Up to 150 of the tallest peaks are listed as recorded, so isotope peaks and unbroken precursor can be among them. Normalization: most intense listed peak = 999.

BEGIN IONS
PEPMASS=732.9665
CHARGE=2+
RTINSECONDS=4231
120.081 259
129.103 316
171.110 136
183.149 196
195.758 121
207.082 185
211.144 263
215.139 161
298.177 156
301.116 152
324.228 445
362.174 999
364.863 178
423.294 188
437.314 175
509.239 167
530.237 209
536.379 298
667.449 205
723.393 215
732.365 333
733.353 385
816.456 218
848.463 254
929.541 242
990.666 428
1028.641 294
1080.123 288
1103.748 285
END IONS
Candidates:
#1 IPILVINKVLPM(+15.99)V (confidence 0.99)
PTMs: oxidation on M12; Formula: C70H125N15O16S; Monoisotopic mass: 1463.9149 Da; Precursor mass error: +2.4 ppm; Share of listed intensity explained: 50%; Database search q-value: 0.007
Fragment matches: 362.174: y3 | 816.456: y7 | 929.541: y8 | 211.144: b2 | 324.228: b3 | 437.314: b4 | 536.379: b5 | 990.666: b9 | 1103.748: b10 | 298.177: y3-64 | 183.149: a2 | 423.294: int. PILV

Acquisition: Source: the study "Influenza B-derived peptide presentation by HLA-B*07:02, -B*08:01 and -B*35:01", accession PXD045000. The biological source of the sample is Homo sapiens. The sample: strain: C1R.B*07:02; material: B-lymphoblastoid cells; genotype: transfected with HLA-B*07:02; treatment: uninfected; extract: HLA class I peptides immunopurified with W6/32 antibody; fraction: pool 5. Protease: none. The measurements were made on Q Exactive.